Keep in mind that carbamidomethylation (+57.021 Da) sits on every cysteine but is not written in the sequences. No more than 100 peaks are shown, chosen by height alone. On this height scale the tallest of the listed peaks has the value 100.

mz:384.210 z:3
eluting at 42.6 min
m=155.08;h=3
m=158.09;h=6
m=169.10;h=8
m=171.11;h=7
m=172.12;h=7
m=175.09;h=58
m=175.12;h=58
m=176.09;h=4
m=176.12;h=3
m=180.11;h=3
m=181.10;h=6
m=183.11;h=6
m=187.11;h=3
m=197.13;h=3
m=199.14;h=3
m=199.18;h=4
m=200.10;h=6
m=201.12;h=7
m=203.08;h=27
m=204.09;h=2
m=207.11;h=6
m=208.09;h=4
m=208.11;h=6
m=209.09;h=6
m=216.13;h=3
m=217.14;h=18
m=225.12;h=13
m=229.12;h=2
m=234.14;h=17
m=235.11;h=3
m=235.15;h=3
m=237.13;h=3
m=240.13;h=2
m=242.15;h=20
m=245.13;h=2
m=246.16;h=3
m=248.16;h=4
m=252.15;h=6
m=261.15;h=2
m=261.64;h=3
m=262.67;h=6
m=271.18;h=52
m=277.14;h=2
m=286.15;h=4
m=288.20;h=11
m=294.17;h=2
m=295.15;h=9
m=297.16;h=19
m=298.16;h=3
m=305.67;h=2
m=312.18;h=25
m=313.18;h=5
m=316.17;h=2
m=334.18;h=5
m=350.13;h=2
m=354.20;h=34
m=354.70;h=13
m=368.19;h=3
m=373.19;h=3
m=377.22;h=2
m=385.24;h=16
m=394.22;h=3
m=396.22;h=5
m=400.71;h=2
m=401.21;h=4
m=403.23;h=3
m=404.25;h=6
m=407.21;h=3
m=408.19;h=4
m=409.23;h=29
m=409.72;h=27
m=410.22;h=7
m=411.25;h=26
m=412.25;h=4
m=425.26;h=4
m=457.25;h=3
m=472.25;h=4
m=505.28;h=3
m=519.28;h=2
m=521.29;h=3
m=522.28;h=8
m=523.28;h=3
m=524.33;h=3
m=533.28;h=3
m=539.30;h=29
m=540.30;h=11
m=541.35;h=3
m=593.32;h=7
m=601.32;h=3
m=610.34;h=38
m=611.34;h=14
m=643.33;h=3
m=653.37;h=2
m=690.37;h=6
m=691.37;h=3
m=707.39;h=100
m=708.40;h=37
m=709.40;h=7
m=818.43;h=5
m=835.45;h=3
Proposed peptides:
#1 AMIQPAQVHR (confidence 0.99)
Mods: none | Formula: C49H83N17O13S | Theoretical neutral mass: 1149.6077 Da | Matched intensity: 67% | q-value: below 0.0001 | Source protein: Aromatic 1,2-dioxygenase, alpha subunit (SPO1451, Q5LTG3) | Position in protein: 8-17 | Order not fixed by the main ion series: A1-M2
Annotated peaks: 175.12 [y1], 312.18 [y2], 411.25 [y3], 539.30 [y4], 610.34 [y5], 305.67 [y5^2+], 707.39 [y6], 354.20 [y6^2+], 835.45 [y7], 203.08 [b2], 316.17 [b3], 158.09 [y1-17], 294.17 [y2-18], 295.15 [y2-17], 394.22 [y3-17], 521.29 [y4-18], 522.28 [y4-17], 261.64 [y4-17^2+], 593.32 [y5-17], 690.37 [y6-17], 818.43 [y7-17], 409.72 [y7-17^2+], 175.09 [a2], 169.10 [internal PA], 200.10 [internal AQ], 217.14 [internal MI-28], 237.13 [internal VH], 242.15 [internal IQ], 245.13 [internal MI], 297.16 [internal QPA], 373.19 [internal MIQ], 396.22 [internal PAQV], 533.28 [internal PAQVH], 176.09 [a2 isotope], 176.12 [y1 isotope], 204.09 [b2 isotope], 298.16 [internal QPA isotope], 313.18 [y2 isotope], 354.70 [y6^2+ isotope], 410.22 [y7-17^2+ isotope], 412.25 [y3 isotope], 523.28 [y4-17 isotope], 611.34 [y5 isotope], 691.37 [y6-17 isotope], 708.40 [y6 isotope], 709.40 [y6 2nd isotope]

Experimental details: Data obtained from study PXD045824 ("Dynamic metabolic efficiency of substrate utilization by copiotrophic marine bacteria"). The study's record names Alteromonas macleodii and Ruegeria pomeroyi DSS-3. The sample: strain: DSS-3; material: cells; medium: glucose + acetate. The proteins were cleaved with trypsin. Measured on Orbitrap Fusion.